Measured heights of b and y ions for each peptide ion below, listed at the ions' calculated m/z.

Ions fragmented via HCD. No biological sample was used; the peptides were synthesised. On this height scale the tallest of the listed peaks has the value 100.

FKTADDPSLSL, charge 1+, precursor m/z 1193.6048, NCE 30
<peaks>
219.134, int 4.3 (y2)
276.171, int 29.3 (b2)
332.218, int 3.8 (y3)
377.218, int 11.2 (b3)
419.250, int 2.1 (y4)
448.255, int 7.1 (b4)
516.303, int 59.1 (y5)
563.282, int 24.7 (b5)
631.330, int 7.8 (y6)
678.309, int 100.0 (b6)
746.357, int 8.5 (y7)
775.362, int 3.1 (b7)
817.394, int 2.0 (y8)
862.394, int 9.7 (b8)
918.441, int 5.0 (y9)
975.478, int 27.4 (b9)
1046.536, int 3.8 (y10)
1062.510, int 17.2 (b10)
</peaks>

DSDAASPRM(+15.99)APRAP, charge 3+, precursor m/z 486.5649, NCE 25
<peaks>
116.071, int 0.7 (y1)
203.066, int 17.6 (b2)
220.634, int 0.3 (y4++)
318.093, int 12.6 (b3)
389.130, int 5.6 (b4)
407.721, int 0.3 (y7++)
440.262, int 1.5 (y4)
456.248, int 12.9 (y8++)
460.167, int 2.3 (b5)
499.764, int 33.9 (y9++)
535.282, int 64.7 (y10++)
547.199, int 0.5 (b6)
570.801, int 62.1 (y11++)
628.314, int 100.0 (y12++)
658.334, int 0.5 (y6)
671.830, int 4.3 (y13++)
</peaks>

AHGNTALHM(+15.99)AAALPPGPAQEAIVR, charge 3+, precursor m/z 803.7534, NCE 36
<peaks>
175.119, int 23.9 (y1)
209.103, int 28.2 (b2)
401.701, int 19.8 (b8++)
442.253, int 9.9 (y8++)
458.309, int 5.1 (y4)
475.219, int 41.3 (b9++)
510.738, int 40.7 (b10++)
519.291, int 36.0 (y10++)
546.256, int 46.6 (b11++)
567.817, int 86.4 (y11++)
581.775, int 29.5 (b12++)
665.337, int 18.3 (b7)
715.410, int 7.3 (y6)
802.395, int 7.1 (b8)
940.521, int 28.3 (y9)
1037.574, int 65.0 (y10)
1091.505, int 10.6 (b11)
1134.627, int 100.0 (y11)
1162.542, int 10.4 (b12)
</peaks>

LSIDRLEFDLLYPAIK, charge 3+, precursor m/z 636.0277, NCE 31
<peaks>
147.113, int 9.1 (y1)
201.123, int 33.0 (b2)
260.197, int 9.8 (y2)
331.234, int 3.1 (y3)
409.263, int 3.7 (y7++)
414.235, int 4.4 (b7++)
428.287, int 78.8 (y4)
487.769, int 2.1 (b8++)
545.282, int 21.2 (b9++)
585.336, int 4.7 (b5)
591.350, int 69.5 (y5)
601.824, int 5.3 (b10++)
698.420, int 3.4 (b6)
704.434, int 51.8 (y6)
739.424, int 7.5 (y12++)
796.938, int 25.3 (y13++)
817.518, int 20.9 (y7)
827.462, int 25.3 (b7)
853.480, int 77.8 (y14++)
896.996, int 100.0 (y15++)
932.545, int 15.6 (y8)
974.531, int 5.0 (b8)
1079.614, int 8.9 (y9)
1089.557, int 51.9 (b9)
1202.642, int 26.1 (b10)
1315.726, int 4.9 (b11)
</peaks>